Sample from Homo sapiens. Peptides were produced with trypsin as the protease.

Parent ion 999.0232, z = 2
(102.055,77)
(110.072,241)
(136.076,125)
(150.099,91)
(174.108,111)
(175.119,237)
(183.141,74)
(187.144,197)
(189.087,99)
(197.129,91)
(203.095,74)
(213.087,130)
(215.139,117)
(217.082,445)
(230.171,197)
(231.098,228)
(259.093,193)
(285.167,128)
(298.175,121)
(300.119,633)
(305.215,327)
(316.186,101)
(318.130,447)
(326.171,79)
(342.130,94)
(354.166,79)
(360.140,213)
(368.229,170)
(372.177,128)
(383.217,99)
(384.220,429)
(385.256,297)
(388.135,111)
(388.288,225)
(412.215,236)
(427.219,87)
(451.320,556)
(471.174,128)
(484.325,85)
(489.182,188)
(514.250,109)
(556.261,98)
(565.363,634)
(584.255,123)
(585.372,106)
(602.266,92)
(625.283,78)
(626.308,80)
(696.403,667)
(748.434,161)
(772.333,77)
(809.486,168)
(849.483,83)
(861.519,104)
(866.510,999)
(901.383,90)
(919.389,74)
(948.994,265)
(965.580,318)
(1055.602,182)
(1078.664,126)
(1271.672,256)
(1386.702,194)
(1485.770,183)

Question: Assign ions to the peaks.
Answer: y1 at 451.32 | y2 at 565.36 | y3 at 696.40 | y4 at 809.49 | y5 at 866.51 | y6 at 965.58 | y7 at 1078.66 | b2 at 217.08 | b3 at 318.13 | b8 at 919.39 | y5-17 at 849.48 | b3-18 at 300.12 | b5-18 at 514.25 | b7-18 at 772.33 | b8-18 at 901.38 | a2 at 189.09 | int TI-28 at 187.14 | int TI-18 at 197.13 | int ET-18 at 213.09 | int TI at 215.14 | int ET at 231.10 | int EE at 259.09 | int TIT-18 at 298.18 | int TIT at 316.19 | int TEE-18 at 342.13 | int EEL-18 at 354.17 | int TEE at 360.14 | int EEL at 372.18 | int EEE at 388.14 | int TEEE at 489.18 | imm E at 102.06 | whole tag at 305.22

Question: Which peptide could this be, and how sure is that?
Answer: SETITEEELVGLMNK[TMTpro], firm